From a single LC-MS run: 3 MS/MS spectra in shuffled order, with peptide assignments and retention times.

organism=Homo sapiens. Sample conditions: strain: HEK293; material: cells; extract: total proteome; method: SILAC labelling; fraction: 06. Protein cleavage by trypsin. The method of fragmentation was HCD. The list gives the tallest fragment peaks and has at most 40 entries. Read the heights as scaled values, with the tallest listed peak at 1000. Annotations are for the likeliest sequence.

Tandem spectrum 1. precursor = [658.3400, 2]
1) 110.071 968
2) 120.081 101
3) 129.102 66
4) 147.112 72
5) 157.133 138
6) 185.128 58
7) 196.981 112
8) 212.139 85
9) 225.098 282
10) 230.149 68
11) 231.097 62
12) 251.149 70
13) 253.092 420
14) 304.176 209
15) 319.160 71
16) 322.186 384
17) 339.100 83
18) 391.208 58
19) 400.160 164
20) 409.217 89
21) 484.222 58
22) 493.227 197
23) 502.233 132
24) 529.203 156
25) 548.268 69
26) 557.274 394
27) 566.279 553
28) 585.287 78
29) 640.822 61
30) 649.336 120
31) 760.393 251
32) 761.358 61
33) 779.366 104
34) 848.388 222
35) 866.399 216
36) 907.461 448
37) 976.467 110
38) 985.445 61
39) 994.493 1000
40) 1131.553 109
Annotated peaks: y1+ +K at 147.112; y3+ +GD at 319.160; y7+ at 760.393; y8+ +F at 907.461; y9+ +S at 994.493; y10+ +H at 1131.553; y10++ at 566.279; b2+ +AL at 185.128; b3+ +H at 322.186; b4+ +S at 409.217; b11++ at 585.287; y1-H2O+ at 129.102; y10-H2O++ at 557.274; b3-H2O+ at 304.176; b4-H2O+ at 391.208; a2+ at 157.133; parent-H2O++ at 649.336; internal HS at 225.098; internal LH at 251.149; imm(H) at 110.071; imm(F) at 120.081
Plausible peptides:
* ALHSFGIRDGDK, 99%
Eluted at 15.7 min

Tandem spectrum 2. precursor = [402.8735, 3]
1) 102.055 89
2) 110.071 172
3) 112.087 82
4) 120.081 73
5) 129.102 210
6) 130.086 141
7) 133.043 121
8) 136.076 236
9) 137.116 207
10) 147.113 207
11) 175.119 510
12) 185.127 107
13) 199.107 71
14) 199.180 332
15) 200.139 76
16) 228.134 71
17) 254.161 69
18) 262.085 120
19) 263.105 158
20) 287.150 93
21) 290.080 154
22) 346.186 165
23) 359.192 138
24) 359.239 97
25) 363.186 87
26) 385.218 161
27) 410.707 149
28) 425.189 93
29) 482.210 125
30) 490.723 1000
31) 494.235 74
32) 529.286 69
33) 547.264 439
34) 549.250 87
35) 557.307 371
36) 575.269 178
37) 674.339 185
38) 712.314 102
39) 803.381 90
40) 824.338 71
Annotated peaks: y1+ +R at 175.119; y5++ at 346.186; y6++ +E at 410.707; y7++ +C(cam) at 490.723; y8++ +L at 547.264; y4-NH3+ at 575.269; y5-NH3+ at 674.339; y6-NH3+ at 803.381; y7-NH3++ at 482.210; a2+ at 199.180; internal C(cam)T at 262.085; internal C(cam)E at 290.080; imm(E) at 102.055; imm(R-NH3) at 112.087; imm(C(cam)) at 133.043
Plausible peptides:
* LLC(cam)EVC(cam)TRR, 99%
Eluted at 18.2 min

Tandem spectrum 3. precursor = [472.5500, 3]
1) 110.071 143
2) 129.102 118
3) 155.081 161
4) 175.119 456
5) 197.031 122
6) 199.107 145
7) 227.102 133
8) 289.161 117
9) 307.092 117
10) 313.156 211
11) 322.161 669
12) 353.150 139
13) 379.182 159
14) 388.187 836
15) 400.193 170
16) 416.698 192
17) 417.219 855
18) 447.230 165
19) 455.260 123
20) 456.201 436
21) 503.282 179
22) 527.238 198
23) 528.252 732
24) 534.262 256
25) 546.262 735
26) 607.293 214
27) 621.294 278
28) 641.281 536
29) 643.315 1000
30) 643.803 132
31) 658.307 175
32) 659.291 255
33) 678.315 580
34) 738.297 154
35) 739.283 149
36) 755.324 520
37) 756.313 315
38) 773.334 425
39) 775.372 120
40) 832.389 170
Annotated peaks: y1+ +R at 175.119; y2+ +N at 289.161; y3+ +Q at 417.219; y4+ +E at 546.262; y5+ +P at 643.315; y5++ at 322.161; y6++ +N at 379.182; y11++ at 643.803; b6+ at 659.291; b7+ +N at 773.334; y3-NH3+ at 400.193; y4-H2O+ at 528.252; y5-H2O++ at 313.156; b4-H2O+ at 456.201; b5-H2O+ at 527.238; b6-H2O+ at 641.281; b7-H2O+ at 755.324; b7-NH3+ at 756.313; internal PE-CO at 199.107; internal PE at 227.102
Plausible peptides:
* EGMRANNPEQNR, 99%
Eluted at 6.8 min